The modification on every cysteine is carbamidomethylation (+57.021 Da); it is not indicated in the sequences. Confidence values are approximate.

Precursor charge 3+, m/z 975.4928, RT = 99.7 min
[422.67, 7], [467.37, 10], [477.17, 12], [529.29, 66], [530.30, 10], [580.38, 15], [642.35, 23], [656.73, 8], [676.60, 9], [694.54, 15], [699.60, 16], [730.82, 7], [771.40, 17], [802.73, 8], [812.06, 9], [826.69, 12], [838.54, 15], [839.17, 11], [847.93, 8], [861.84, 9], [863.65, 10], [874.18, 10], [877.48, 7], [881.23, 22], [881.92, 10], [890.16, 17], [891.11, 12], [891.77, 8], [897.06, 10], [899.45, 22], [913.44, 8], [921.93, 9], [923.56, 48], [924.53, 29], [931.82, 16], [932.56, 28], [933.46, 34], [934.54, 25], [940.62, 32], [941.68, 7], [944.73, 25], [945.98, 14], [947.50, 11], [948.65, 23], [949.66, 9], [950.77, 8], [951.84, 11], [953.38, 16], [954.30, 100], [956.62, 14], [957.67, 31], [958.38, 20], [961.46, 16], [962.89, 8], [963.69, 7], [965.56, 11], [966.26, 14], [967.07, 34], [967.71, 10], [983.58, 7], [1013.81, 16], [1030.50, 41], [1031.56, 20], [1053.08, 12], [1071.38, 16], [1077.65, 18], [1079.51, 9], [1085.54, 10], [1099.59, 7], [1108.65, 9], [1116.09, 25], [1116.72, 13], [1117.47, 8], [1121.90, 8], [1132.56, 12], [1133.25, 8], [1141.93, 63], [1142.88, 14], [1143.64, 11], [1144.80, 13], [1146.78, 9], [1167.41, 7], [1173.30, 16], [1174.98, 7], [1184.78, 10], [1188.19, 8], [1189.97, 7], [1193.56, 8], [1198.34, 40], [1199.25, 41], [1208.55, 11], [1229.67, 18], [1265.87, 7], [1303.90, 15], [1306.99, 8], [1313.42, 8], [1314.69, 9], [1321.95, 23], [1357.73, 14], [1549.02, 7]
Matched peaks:
ion	m/z
y(4)+	529.29
y(5)+ +L	642.35
y(6)+ +E	771.40
y(7)+ +Q	899.45
y(8)+ +M	1030.50
y(18)++	1116.72
y(19)++ +L	1173.30
y(20)++ +L	1229.67
y(23)++ +ANA	1357.73
b(5)+	467.37
b(6)+ +L	580.38
b(16)++	891.77
b(18)++ +LM	1013.81
b(19)++ +Q	1077.65
b(20)++ +E	1141.93
b(21)++ +L	1198.34
b(20)-H2O++	1133.25
y(4)+ isotope	530.30
y(8)+ isotope	1031.56
Candidate peptides: {"LPANALLGEEN[Deamidated]KGFYYLMQELPQER": 0.25, "LPANALLGEENKGFYYLMQELPQER at M+1": 0.10}

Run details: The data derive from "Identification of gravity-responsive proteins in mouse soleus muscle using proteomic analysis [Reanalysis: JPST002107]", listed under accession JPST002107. Biological source: Mus musculus. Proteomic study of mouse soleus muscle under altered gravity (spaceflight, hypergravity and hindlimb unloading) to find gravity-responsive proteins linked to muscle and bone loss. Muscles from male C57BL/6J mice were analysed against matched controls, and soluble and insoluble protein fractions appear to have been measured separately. Peptides were generated by digestion with trypsin. Peptides were fragmented with CID and the spectra were recorded on LTQ Orbitrap Elite. The fragment scans are low resolution (about ±0.5 m/z).